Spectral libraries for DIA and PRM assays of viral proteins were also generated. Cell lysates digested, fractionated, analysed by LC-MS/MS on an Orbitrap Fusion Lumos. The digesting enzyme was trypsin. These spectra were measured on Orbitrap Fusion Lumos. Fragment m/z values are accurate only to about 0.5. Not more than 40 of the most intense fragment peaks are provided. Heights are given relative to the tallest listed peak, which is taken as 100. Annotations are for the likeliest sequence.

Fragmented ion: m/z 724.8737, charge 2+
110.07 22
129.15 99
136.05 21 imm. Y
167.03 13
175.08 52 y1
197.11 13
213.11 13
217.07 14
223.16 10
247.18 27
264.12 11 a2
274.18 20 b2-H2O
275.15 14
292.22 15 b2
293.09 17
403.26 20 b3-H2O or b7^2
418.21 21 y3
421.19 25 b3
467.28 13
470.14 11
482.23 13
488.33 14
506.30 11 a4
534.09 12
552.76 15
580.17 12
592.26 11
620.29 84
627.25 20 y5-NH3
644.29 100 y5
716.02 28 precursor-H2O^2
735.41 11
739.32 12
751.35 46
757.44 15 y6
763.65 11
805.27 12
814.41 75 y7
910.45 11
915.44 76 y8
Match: KYELTGLPEQDR
Certainty: 99%
Modified residues: none; Theoretical neutral mass: 1447.7307 Da; Error: +1.5 ppm; Intensity explained: 49%; Order not shown by the fragments: K1-Y2, P8-E9, Q10-D11